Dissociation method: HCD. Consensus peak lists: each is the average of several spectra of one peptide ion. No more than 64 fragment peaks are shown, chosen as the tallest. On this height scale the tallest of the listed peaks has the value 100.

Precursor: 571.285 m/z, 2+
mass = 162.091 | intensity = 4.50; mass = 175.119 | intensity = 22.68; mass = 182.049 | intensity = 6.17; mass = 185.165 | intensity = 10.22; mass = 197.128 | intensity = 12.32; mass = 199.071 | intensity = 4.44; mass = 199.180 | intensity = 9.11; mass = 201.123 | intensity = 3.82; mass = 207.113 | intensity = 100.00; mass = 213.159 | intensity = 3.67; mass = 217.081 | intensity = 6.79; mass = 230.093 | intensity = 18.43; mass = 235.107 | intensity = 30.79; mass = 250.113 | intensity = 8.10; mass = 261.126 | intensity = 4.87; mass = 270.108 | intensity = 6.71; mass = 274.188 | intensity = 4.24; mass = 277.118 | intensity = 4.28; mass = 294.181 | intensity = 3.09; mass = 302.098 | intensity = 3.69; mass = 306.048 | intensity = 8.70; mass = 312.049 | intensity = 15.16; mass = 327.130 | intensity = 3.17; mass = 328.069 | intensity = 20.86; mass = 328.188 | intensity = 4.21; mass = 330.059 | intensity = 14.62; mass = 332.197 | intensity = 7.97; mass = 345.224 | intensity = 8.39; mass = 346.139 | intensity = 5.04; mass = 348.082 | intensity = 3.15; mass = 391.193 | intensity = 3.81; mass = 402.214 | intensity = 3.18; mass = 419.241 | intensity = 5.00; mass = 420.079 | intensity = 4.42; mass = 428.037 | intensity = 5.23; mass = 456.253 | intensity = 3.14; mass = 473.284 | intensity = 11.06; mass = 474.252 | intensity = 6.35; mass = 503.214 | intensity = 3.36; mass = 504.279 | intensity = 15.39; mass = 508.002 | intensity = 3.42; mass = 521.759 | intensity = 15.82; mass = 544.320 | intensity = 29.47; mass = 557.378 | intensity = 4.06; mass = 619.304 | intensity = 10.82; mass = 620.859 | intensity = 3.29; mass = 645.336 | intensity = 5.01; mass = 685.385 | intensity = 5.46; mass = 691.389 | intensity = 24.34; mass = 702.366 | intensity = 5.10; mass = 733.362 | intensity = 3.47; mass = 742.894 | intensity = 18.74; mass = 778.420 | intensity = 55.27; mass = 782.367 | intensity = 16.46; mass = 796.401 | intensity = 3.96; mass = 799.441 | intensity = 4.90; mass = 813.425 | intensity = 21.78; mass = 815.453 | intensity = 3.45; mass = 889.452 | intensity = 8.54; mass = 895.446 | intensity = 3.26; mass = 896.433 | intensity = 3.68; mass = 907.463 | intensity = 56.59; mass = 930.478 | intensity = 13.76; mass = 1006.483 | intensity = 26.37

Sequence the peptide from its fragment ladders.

The uncharged mass of the precursor at m/z 571.285 (2+) is 1140.555 Da.

y series | from C-terminus | start H2O + H+ (19.018):
y1 175.119: +156.101 = R
y2 274.188: +99.069 = V
y3 345.224: +71.036 = A
y4 473.284: +128.060 = Q
y5 544.320: +71.036 = A
y6 691.389: +147.069 = F
y7 778.420: +87.031 = S
y8 907.463: +129.043 = E
End of the y ladder to MH+: 234.10 = possibly A + Y, or F + S, or H + P

From these steps alone: {234.10}ESFAQAVR.

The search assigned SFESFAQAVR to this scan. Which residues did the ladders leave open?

Gap 234.10 -> SF (234.100)
The peptide's calculated mass is 1140.556 Da.

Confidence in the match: almost certain, 99%
Assignments: 207.113 (a2), 907.463 (y8), 778.420 (y7), 235.107 (b2), 544.320 (y5), 691.389 (y6), 175.119 (y1), 473.284 (y4), 889.452 (y8-H2O), 345.224 (y3), 217.081 (int(ES)), 346.139 (b3-H2O), 199.071 (int(ES-H2O)), 277.118 (int(FE)), 274.188 (y2), 456.253 (y4-NH3)